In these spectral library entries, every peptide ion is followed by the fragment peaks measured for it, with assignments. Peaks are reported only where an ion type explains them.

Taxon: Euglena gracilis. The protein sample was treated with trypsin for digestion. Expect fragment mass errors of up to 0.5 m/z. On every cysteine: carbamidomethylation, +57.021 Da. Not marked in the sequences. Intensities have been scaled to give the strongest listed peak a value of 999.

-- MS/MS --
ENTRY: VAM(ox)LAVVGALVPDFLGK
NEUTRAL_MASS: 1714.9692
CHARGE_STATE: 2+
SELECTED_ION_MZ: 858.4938
mass  rel. int.  annotation
317.18  36  y3
318.12  243  b3
403.17  129  a4
431.20  263  b4
432.20  64  b4 13C
464.26  44  y4
474.24  119  a5
502.24  926  b5
503.24  195  b5 13C
573.32  156  a6
601.31  982  b6
602.32  394  b6 13C
658.33  40  y6-H2O
676.34  993  y6
677.34  475  y6 13C
700.38  453  b7
701.38  115  b7 13C
729.37  124  a8
775.41  470  y7
828.45  220  b9
829.44  40  b9 13C
888.51  280  y8
889.50  85  y8 13C
941.54  151  b10
959.54  127  y9
960.55  89  y9 13C
1016.57  999  y10
1115.64  520  y11
1116.65  355  y11 13C
1214.71  221  y12
1215.72  166  y12 13C
1285.76  73  y13
1286.74  42  y13 13C
Confidence: 0.99

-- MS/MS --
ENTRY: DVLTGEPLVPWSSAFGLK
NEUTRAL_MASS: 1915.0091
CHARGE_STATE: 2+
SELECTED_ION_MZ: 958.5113
mass  rel. int.  annotation
310.18  51  b3-H2O
317.20  51  y3
328.15  216  b3
401.17  51  a4
429.20  286  b4
464.25  41  y4
468.21  208  b5-H2O
486.22  80  b5
587.27  188  a6
597.27  507  b6-H2O
598.26  133  b6-H2O 13C
615.27  870  b6
825.41  74  b8
851.95  175  y16^2
878.43  41  y8-NH3
924.49  507  b9
925.50  304  b9 13C
992.51  999  y9
993.51  550  y9 13C
1091.58  141  y10
1092.58  42  y10 13C
1301.72  649  y12
Confidence: 0.99